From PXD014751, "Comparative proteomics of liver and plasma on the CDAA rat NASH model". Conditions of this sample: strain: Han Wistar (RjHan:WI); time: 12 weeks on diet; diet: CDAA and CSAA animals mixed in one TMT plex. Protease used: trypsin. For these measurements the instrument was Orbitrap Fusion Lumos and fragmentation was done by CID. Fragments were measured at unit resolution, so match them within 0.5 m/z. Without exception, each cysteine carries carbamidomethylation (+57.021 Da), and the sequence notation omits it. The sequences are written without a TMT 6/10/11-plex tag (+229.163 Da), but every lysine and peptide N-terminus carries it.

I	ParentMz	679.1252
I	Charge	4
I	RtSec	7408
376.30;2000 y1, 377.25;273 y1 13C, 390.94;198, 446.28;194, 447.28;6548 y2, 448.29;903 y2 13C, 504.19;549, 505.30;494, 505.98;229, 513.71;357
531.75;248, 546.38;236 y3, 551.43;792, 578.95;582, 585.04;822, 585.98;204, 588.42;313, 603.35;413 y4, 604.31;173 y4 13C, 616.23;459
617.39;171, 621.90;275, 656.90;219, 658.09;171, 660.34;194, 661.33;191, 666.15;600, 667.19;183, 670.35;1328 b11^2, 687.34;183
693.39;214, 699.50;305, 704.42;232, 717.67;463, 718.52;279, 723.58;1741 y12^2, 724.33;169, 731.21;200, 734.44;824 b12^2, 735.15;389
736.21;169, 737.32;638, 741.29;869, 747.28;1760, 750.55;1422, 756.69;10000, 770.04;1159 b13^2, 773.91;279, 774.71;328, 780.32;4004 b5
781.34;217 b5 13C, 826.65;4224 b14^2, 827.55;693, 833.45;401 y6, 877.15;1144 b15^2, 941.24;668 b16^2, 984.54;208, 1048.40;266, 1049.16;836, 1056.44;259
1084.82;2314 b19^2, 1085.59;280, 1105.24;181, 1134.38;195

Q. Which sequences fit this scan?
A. RVPVVTQGSDAQALTQDDGVAK
Match confidence: secure, 99%

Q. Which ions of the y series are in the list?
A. y1, y2, y3, y4, y6 and y12.